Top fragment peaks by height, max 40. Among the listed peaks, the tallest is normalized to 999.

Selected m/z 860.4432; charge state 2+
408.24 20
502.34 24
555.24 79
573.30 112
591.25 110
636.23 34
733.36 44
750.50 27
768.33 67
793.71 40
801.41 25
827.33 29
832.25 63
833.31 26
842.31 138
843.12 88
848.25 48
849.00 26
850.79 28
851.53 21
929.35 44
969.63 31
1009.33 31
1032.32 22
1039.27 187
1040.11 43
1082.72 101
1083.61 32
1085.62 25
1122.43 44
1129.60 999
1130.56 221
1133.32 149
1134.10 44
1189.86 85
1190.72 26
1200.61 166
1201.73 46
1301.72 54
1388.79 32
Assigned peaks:
m/z 733.36: y6
m/z 1129.60: y10
m/z 1200.61: y11
m/z 1301.72: y12
m/z 1388.79: y13
m/z 768.33: y14++
m/z 591.25: b6
m/z 502.34: b5-H2O
m/z 573.30: b6-H2O
m/z 969.63: b10-H2O
m/z 851.53: precursor-H2O++
m/z 1130.56: y10 M+1
m/z 1201.73: y11 M+1
Proposed sequence: ALFSTAPSLVQEAEEK
Match confidence: secure, 99%
Molecular formula: C76H122N18O27 | Calculated mass: 1718.8727 Da | Share of listed intensity explained: 56% | Bond coverage: 6 of 15 | Observed mass: 1718.872 Da

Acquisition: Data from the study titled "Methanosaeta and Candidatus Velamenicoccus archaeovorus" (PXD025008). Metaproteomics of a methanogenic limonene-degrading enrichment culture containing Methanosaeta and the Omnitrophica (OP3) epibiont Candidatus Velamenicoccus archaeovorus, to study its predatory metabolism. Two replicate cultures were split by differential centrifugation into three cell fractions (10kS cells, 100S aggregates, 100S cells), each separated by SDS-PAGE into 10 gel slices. Sample conditions: run type: fraction series; organism: Methanosaeta and Candidatus Velamenicoccus archaeovorus (enrichment culture); material: cells; medium: methanogenic medium with limonene as carbon source; fraction: gel slice 10. Proteins were digested with trypsin. Run on LTQ Orbitrap Velos, fragmented with CID. Fragments were measured at unit resolution, so match them within 0.5 m/z.